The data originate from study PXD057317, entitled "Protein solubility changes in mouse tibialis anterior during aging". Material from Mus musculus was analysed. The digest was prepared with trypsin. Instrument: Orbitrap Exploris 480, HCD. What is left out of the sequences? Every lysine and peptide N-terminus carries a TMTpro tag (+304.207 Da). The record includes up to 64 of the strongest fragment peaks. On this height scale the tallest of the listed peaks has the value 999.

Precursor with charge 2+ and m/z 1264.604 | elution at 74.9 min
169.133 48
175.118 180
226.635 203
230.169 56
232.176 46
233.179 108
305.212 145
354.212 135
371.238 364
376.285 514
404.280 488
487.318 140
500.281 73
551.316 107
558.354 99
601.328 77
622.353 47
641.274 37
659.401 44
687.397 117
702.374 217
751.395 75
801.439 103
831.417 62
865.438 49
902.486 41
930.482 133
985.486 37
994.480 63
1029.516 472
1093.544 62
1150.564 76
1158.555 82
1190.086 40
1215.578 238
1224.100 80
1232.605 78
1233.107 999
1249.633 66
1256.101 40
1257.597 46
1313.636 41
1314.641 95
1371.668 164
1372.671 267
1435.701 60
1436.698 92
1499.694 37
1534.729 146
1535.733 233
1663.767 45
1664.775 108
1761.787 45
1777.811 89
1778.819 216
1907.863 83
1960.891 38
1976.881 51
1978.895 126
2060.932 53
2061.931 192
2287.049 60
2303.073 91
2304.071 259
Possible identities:
1. VM[Oxidation]AENEYGVGEPTETTEPVR - firm
Modifications: oxidation on M2
Share of listed intensity explained: 65%
Taxon: Mus musculus
Neutral mass: 2527.193 Da
Order taken from the database: P12-T13, P18-V19
Labelled peaks: y1 = 175.118 | intact tag = 305.212 | y3-NH3 = 354.212 | y3 = 371.238 | a1 = 376.285 | b1 = 404.280 | b2-CH4SO = 487.318 | y4 = 500.281 | b2 = 551.316 | b3-CH4SO = 558.354 | y5 = 601.328 | b3 = 622.353 | b4-CH4SO = 687.397 | y6 = 702.374 | b4 = 751.395 | b5-CH4SO = 801.439 | y7 = 831.417 | b5 = 865.438 | b6-CH4SO = 930.482 | b6 = 994.480 | y9 = 1029.516 | b7-CH4SO = 1093.544 | b8-CH4SO = 1150.564 | y10 = 1158.555 | y11 = 1215.578 | p-CH4SO²⁺ = 1232.605 | b9-CH4SO = 1249.633 | p-NH3²⁺ = 1256.101 | b9 = 1313.636 | y12 = 1314.641 | y13 = 1371.668 | y13 M+1 = 1372.671 | b11-CH4SO = 1435.701 | b11-CH4SO M+1 = 1436.698 | b11 = 1499.694 | y14 = 1534.729 | y14 M+1 = 1535.733 | y15 = 1663.767 | y16 = 1777.811 | y19-CH4SO = 2060.932